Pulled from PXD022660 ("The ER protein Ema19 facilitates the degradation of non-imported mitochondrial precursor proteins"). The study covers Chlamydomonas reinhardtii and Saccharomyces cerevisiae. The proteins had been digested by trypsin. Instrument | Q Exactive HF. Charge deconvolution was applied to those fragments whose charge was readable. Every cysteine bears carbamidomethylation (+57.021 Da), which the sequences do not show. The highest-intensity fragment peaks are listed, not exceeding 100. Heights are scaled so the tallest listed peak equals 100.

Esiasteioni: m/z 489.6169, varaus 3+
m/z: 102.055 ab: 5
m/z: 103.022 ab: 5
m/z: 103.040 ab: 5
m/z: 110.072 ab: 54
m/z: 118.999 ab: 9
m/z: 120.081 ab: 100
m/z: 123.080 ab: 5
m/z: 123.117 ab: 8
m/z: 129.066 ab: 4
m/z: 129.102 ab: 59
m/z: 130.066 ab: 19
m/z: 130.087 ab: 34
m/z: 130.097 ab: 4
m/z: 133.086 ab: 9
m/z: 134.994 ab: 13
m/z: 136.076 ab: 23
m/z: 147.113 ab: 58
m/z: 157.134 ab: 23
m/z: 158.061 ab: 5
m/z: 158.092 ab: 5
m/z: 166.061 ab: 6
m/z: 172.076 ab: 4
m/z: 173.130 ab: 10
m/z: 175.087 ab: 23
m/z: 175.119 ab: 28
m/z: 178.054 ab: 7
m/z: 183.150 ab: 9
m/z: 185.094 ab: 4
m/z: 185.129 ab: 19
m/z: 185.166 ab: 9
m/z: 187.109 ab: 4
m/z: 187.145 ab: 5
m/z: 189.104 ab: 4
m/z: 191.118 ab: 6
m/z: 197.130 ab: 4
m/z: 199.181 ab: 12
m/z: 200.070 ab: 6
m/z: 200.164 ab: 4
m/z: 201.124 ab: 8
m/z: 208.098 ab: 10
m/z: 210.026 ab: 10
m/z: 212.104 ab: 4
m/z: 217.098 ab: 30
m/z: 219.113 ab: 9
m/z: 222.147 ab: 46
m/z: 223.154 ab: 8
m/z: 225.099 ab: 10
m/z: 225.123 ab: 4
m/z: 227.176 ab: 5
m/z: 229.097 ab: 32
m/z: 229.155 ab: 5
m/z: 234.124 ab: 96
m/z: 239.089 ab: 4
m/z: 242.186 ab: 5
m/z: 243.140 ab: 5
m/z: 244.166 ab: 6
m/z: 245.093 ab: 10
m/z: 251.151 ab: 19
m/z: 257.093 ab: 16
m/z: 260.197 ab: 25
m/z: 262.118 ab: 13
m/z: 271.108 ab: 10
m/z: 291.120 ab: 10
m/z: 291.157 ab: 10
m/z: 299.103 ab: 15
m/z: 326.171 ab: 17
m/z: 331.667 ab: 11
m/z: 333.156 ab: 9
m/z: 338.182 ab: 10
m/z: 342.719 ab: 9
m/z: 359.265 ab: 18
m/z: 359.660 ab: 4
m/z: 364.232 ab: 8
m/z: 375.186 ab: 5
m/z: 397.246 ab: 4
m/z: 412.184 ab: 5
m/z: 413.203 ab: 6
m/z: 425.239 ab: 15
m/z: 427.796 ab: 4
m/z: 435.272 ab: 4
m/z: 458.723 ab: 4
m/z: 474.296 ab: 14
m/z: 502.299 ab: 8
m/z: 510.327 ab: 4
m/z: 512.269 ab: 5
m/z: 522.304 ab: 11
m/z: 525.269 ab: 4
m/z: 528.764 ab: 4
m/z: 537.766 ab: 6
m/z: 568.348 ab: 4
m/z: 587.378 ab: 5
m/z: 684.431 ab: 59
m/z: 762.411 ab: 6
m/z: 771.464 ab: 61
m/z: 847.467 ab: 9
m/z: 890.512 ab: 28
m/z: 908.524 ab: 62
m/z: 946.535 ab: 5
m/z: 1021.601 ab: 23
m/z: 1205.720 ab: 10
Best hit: NFAIIHSPIDVLK (99%)
Modifications: none
Mass error: -0.3 ppm
Bond coverage: 11 of 12
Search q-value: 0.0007
Protein match: Putative Xaa-Pro aminopeptidase FRA1 (FRA1, Q07825)
Protein positions: 441-453
Species: Saccharomyces cerevisiae
Precursor neutral mass: 1465.829 Da
Termini: one end was not made by the enzyme
Identified fragments: 110.072 -> imm H, 120.081 -> imm F, 129.102 -> y1-18, 130.087 -> y1-17, 147.113 -> y1, 157.134 -> internal AI-28, 185.094 -> internal SP, 185.129 -> internal AI, 191.118 -> internal FA-28, 199.181 -> internal II-28, 219.113 -> internal FA, 223.154 -> internal IH-28, 225.099 -> internal HS, 227.176 -> internal II, 234.124 -> a2, 242.186 -> y2-18, 245.093 -> b2-17, 251.151 -> internal IH, 260.197 -> y2, 262.118 -> b2, 326.171 -> internal PID, 333.156 -> b3, 338.182 -> internal IHS, 342.719 -> y6^2+, 359.265 -> y3, 364.232 -> internal IIH, 413.203 -> internal SPID, 425.239 -> internal PIDV, 435.272 -> internal AIIH, 474.296 -> y4, 502.299 -> y9-18^2+, 587.378 -> y5, 684.431 -> y6, 771.464 -> y7, 890.512 -> y8-18, 908.524 -> y8, 1021.601 -> y9, 1205.720 -> y11